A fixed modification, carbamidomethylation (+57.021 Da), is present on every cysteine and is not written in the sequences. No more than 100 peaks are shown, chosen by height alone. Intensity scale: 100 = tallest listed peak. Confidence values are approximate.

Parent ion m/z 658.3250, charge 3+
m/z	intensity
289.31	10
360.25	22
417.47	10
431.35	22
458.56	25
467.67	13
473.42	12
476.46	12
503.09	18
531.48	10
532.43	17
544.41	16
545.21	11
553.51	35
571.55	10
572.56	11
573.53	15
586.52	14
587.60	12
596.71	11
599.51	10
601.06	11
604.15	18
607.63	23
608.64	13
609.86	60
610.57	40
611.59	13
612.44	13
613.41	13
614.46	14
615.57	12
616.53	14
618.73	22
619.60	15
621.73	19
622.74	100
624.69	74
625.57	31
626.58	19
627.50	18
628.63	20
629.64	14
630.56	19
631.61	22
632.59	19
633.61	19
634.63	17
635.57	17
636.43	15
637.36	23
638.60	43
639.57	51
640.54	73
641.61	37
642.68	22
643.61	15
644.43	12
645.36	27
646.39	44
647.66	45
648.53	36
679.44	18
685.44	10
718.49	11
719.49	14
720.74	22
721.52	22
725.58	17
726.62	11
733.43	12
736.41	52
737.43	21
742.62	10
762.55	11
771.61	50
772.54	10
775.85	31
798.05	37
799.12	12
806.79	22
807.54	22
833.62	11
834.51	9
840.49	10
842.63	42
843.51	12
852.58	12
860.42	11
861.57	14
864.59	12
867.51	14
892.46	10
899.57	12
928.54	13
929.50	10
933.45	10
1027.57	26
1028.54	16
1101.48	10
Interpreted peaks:
- 289.31: y2
- 360.25: y3
- 431.35: y4
- 532.43: y5
- 553.51: b11++
- 609.86: b12-H2O++
- 647.66: b13++
- 679.44: y6
- 733.43: b7
- 736.41: y7
- 737.43: y7 isotope
- 771.61: b15++
- 798.05: b16-H2O++
- 842.63: b17++
- 861.57: y17++
- 867.51: y8
- 899.57: b18++
- 933.45: b9
Possible identities:
  HIAAPNETVATMGFTAANR as its M+1 isotope: 90%
Formula: C84H134N26O27S
Calculated mass: 1970.9632 Da
Intensity explained: 23%
Neutral mass: 1971.953 Da (M+1 peak)
Order taken from the database: H1-I2, A3-E7, T8-V9, A10-T11

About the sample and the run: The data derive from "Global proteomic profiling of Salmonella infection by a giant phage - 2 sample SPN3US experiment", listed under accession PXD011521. Cleavage enzyme: trypsin. The mass spectrometer used for acquisition was LTQ Orbitrap Velos. Fragment masses are of low resolution, good to about 0.5 m/z.